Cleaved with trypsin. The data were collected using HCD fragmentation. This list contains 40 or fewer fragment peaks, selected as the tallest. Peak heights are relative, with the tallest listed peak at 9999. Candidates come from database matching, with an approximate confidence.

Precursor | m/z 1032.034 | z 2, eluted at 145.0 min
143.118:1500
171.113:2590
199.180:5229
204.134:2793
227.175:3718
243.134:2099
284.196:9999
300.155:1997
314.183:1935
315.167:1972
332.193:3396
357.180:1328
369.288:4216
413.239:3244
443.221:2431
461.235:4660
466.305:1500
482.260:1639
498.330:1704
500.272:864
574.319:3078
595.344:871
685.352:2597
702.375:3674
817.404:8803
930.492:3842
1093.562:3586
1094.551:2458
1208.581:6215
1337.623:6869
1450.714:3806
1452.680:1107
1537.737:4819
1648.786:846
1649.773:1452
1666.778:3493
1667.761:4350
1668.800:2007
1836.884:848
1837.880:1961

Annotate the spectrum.
ion	m/z
int. LG-CO	143.12
int. LG	171.11
a2	199.18
y2	204.13
b2	227.18
int. LE	243.13
b3	284.20
int. GLE	300.16
y3-H2O	314.18
y3-NH3	315.17
y3	332.19
int. IDQ	357.18
int. LGLE	413.24
y4-H2O	443.22
y4	461.24
y5	574.32
b6-H2O	595.34
y6-NH3	685.35
y6	702.38
y7	817.40
y8	930.49
y9	1093.56
y10	1208.58
y11	1337.62
y12	1450.71
y13	1537.74
y14	1666.78
y16	1836.88

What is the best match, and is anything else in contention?
LLGLESLEDYIDQLEQGK
Posterior probability: 99%

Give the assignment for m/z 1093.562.
m/z 1093.562 is assigned as y9, that is, the last 9 residues (YIDQLEQGK), charge 1+.

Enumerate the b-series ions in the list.
b2 and b3.

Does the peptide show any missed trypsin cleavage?
Zero.

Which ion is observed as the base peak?
m/z 284.196: b3, the first 3 residues (LLG), charge 1+.